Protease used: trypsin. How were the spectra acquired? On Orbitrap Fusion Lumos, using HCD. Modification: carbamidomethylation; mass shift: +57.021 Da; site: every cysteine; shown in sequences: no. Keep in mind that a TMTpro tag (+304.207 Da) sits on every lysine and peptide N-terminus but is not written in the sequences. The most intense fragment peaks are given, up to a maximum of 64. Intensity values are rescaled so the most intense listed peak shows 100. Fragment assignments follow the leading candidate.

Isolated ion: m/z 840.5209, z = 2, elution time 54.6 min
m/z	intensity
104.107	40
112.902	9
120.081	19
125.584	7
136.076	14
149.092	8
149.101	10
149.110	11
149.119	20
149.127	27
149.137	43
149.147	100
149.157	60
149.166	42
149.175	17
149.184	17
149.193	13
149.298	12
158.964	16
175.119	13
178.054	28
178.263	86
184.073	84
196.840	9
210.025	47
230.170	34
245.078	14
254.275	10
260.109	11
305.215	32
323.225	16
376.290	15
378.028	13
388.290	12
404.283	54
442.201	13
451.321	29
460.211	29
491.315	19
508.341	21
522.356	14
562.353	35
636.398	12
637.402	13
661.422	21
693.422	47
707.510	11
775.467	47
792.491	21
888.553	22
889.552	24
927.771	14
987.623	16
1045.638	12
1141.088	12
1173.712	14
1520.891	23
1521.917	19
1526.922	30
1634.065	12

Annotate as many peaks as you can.
305.215 = tag ion | 376.290 = a1 | 404.283 = b1 | 451.321 = y1 | 491.315 = b2 | 508.341 = y2 | 562.353 = b3 | 636.398 = y3 | 661.422 = b4 | 693.422 = y4 | 775.467 = b5 | 792.491 = y5 | 888.553 = b6 | 889.552 = b6 iso1 | 987.623 = b7

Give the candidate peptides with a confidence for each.
VSAVNIVGQGK
Conf.: 99%

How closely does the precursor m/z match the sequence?
The calculated value is m/z 840.5186, and the resulting error is +2.7 ppm.

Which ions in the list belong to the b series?
b1, b2, b3, b4, b5, b6 and b7.

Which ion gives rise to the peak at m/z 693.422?
That peak, m/z 693.422, is y4: the last 4 residues (GQGK), charge 1+.

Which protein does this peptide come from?
Titin (Ttn, A2ASS6), residues 18580 to 18590.